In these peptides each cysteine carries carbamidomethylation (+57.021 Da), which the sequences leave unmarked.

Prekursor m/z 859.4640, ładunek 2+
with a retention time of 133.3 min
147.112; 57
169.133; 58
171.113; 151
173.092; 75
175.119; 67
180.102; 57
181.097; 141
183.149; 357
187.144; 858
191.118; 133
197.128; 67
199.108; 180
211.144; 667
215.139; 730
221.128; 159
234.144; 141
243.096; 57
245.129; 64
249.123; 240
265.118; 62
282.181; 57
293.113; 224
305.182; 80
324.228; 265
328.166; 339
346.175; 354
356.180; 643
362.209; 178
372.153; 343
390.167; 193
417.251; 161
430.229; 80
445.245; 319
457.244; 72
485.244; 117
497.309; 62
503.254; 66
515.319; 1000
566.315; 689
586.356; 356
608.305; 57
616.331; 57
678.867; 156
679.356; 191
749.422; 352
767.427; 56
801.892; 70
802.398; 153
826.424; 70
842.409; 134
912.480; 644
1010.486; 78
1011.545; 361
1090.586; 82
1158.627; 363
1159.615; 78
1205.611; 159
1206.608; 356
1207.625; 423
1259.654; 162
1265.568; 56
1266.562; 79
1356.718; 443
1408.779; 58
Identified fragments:
| m/z | ion |
|---|---|
| 515.319 | y5 |
| 187.144 | a2 |
| 215.139 | b2 |
| 211.144 | int(PL) |
| 912.480 | y8 |
| 1356.718 | y12 |
| 1158.627 | y10 |
| 1011.545 | y9 |
| 183.149 | int(PL-CO) |
| 586.356 | y6 |
| 346.175 | int(FPT) |
| 749.422 | y7 |
| 328.166 | int(FPT-H2O) |
| 445.245 | int(PTFV) |
| 249.123 | int(TF) |
| 199.108 | int(PT) |
| 362.209 | b3 |
| 1259.654 | y11 |
| 221.128 | int(TF-CO) |
| 678.867 | y12^2 |
| 171.113 | int(PT-CO) |
| 234.144 | y2 |
| 181.097 | int(PT-H2O) |
| 305.182 | y3 |
| 197.128 | b2-H2O |
| 245.129 | int(FP) |
| 497.309 | y5-H2O |
| 147.112 | y1 |
| 608.305 | int(PTFVY) |
| 282.181 | int(APL) |
Peptide matches: {"TLFPTFVYYAPLASK": "99%"}
Mods: none
Formula: C86H124N16O21
Monoisotopic mass: 1716.9127 Da
Bond coverage: 12 of 14
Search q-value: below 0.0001
Species: Bdellovibrio bacteriovorus
Residues whose order the peaks leave open: T1-L2, P11-L12

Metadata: The sample: organism: Bdellovibrio bacteriovorus; material: cells; extract: whole cell extract; method: Q Exactive, HCD, 120 min gradient. Proteolysis was carried out with trypsin. The method of fragmentation was HCD.